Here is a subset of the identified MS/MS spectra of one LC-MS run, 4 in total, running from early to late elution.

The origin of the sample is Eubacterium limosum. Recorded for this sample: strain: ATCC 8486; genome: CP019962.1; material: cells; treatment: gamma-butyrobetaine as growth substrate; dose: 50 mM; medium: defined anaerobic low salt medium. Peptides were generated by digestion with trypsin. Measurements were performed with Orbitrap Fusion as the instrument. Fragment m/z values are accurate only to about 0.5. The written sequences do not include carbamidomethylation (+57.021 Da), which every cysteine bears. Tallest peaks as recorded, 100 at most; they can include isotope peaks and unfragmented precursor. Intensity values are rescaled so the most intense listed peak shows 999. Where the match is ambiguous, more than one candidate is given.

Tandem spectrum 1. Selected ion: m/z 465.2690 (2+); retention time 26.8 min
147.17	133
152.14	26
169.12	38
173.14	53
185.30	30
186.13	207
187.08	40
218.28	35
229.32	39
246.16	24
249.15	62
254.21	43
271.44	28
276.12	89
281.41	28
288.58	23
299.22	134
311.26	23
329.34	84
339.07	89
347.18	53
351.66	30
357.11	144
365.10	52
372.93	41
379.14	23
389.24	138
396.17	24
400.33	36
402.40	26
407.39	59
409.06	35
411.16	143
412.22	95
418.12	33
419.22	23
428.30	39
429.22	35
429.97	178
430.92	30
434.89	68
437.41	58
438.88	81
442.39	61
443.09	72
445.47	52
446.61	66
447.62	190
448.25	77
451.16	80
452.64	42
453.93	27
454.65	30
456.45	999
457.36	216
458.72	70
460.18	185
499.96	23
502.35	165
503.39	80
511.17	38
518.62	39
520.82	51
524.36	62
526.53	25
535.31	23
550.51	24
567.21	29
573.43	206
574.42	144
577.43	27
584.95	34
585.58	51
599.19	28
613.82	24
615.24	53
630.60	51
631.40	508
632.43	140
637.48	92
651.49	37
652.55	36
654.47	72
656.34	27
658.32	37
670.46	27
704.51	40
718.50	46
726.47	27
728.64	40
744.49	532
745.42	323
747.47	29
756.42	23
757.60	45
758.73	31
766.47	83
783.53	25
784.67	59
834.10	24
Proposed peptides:
- ANLEILEK: firm
Formula: C41H72N10O14
Precursor mass error: +0.5 ppm
Matched intensity: 49%
Fragment assignments:
y1 147.17
b2-NH3 169.12
b2 186.13
y2 276.12
b3 299.22
y3 389.24
b4-NH3 411.16
b4 428.30
y7^2 429.97
precursor-H2O^2 456.45
y4 502.35
y5 631.40
y5 iso1 632.43
b6-NH3 637.48
b6 654.47
y6-H2O 726.47
y6 744.49
y6 iso1 745.42
b7-NH3 766.47
b7 783.53

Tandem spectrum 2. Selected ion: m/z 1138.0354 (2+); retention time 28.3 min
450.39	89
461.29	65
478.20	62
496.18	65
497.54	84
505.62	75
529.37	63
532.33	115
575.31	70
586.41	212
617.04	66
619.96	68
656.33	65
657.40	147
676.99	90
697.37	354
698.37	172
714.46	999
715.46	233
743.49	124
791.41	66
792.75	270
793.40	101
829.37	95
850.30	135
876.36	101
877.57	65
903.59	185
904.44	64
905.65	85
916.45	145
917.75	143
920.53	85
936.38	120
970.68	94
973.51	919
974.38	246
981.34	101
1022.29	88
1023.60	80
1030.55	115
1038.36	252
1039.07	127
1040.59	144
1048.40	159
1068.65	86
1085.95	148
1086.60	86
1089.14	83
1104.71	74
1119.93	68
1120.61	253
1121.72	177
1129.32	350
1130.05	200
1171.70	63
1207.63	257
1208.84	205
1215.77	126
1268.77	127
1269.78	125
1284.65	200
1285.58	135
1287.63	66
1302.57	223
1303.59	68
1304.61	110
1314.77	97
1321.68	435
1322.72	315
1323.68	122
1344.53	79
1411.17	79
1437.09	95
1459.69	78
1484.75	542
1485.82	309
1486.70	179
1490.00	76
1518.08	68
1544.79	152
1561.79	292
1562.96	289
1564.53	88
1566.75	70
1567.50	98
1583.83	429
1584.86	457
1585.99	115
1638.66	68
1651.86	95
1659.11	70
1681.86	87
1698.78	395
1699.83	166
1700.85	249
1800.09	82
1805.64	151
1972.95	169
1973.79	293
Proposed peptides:
- SINYVDVYNAYGSDQPADKR: firm
Formula: C99H147N27O35
Precursor mass error: +0.4 ppm
Matched intensity: 52%
Fragment assignments:
a4 450.39
b4-NH3 461.29
b4 478.20
y5 586.41
y6 714.46
y6 iso1 715.46
b7 791.41
y7 829.37
y8 916.45
y9 973.51
y9 iso1 974.38
a9 1040.59
b9 1068.65
precursor-H2O^2 1129.32
y11 1207.63
b11-H2O 1284.65
b11-H2O iso1 1285.58
b11 1302.57
y12-NH3 1304.61
y12 1321.68
y12 iso1 1322.72
y13 1484.75
y13 iso1 1485.82
b14-NH3 1544.79
b14 1561.79
b14 iso1 1562.96
y14-NH3 1566.75
y14 1583.83
y14 iso1 1584.86
y15 1698.78
y15 iso1 1699.83
b18 1972.95

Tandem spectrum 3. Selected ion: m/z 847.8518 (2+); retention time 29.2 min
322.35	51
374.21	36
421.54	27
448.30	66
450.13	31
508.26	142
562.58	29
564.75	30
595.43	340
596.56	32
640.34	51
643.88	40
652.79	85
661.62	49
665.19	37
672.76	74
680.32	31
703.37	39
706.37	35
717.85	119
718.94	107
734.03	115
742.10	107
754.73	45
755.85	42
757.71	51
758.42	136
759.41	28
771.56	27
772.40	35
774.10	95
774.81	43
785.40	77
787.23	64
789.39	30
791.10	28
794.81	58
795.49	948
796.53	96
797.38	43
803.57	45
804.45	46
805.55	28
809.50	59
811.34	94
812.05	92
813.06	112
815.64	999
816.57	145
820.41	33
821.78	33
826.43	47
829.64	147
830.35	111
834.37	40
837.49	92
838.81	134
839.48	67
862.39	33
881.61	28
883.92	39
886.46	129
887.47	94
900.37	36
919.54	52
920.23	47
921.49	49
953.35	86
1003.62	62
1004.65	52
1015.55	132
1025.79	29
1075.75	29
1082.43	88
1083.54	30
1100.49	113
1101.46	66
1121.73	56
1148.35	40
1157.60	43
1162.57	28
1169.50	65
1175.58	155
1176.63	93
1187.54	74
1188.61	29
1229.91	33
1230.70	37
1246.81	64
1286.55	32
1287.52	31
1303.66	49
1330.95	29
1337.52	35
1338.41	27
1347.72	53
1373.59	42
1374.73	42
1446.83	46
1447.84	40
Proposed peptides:
- EMMQCEAGYSSVFR: firm
Formula: C70H107N19O24S3
Precursor mass error: -0.5 ppm
Matched intensity: 42%
Fragment assignments:
y2 322.35
b3-H2O 374.21
y4 or y9^2 508.26
y5 595.43
y5 iso1 596.56
b5 680.32
y12^2 717.85
y6 758.42
y6 iso1 759.41
y7 815.64
y7 iso1 816.57
precursor-H2O^2 838.81
b7-H2O 862.39
y8 886.46
y8 iso1 887.47
y9 1015.55
b9-H2O 1082.43
b9 1100.49
b9 iso1 1101.46
y10-H2O 1157.60
b10-H2O 1169.50
y10 1175.58
y10 iso1 1176.63
b10 1187.54
b10 iso1 1188.61
y11 1303.66
b12 1373.59
b12 iso1 1374.73

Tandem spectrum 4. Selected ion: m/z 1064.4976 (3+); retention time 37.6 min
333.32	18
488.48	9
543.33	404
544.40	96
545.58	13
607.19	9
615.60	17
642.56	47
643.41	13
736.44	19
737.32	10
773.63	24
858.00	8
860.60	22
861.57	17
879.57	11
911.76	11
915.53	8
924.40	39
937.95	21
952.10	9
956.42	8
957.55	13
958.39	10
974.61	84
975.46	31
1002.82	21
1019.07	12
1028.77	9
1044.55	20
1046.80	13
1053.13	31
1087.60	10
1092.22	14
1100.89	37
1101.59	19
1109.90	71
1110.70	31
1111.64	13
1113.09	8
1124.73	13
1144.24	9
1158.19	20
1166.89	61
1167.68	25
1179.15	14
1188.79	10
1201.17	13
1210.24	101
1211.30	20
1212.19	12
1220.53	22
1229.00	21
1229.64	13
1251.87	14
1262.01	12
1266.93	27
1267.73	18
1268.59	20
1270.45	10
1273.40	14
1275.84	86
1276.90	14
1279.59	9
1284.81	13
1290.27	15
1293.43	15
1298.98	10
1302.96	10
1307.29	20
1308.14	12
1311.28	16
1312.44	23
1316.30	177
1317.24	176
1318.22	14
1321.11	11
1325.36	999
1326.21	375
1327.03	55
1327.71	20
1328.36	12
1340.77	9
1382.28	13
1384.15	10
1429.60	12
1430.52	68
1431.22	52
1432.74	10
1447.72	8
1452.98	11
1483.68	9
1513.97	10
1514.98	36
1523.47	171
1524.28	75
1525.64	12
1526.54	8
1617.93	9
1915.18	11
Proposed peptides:
- AKEDYEPQYDTYLEEETLNSMVPLWK: firm
Formula: C144H211N31O49S
Precursor mass error: +0.5 ppm
Matched intensity: 58%
Fragment assignments:
y4 543.33
y4 iso1 544.40
y5 642.56
y5 iso1 643.41
y6 773.63
y7 860.60
b15^2 937.95
y8 974.61
y8 iso1 975.46
b16^2 1002.82
b17^2 1053.13
b18^2 1109.90
b19^2 1166.89
b20^2 1210.24
y20^2 1229.00
b21^2 1275.84
b22-H2O^2 1316.30
b22^2 1325.36
b24^2 1430.52
b25^2 1523.47